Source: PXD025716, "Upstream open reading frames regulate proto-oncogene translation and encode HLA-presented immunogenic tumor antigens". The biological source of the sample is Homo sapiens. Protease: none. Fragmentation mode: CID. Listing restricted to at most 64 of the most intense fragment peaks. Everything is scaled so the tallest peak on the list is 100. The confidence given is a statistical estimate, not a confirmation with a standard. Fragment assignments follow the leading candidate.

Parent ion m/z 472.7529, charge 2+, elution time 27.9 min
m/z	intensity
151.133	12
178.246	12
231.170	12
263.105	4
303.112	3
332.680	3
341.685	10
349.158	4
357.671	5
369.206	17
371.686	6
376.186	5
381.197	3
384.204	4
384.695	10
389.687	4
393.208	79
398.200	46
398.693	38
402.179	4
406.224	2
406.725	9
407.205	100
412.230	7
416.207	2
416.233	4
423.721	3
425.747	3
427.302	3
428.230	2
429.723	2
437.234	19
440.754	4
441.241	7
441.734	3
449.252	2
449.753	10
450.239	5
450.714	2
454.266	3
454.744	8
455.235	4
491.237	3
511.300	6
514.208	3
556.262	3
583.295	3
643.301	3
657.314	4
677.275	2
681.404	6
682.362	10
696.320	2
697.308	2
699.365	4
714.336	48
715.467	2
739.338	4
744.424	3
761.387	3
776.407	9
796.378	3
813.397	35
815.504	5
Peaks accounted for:
y2 231.170
y7 776.407
y8^2 437.234
b4 412.230
b6 583.295
b7 714.336
b7^2 357.671
b8 813.397
b8^2 407.205
y8-H2O^2 428.230
b7-H2O 696.320
b7-NH3 697.308
b7-NH3^2 349.158
b8-NH3 796.378
b8-H2O^2 398.200
b8-NH3^2 398.693
int(NGM) 303.112
int(NGMV) 402.179
int(PSRN) 455.235
int(PSRNGM) 643.301
First choice: APSRNGMVL
Confidence: 99%
Other possibilities: nothing close
Formula: C39H69N13O12S | Theoretical neutral mass: 943.4909 Da | Error: +0.3 ppm | Intensity explained: 54% | Cleavages seen: 6 of 8 | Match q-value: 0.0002 | Source protein: Large ribosomal subunit protein eL13 (RPL13, P26373) | Residues: 2-10 | Species: Homo sapiens | Measured neutral mass: 943.491 Da | Order not shown by the fragments: S3-R4, N5-G6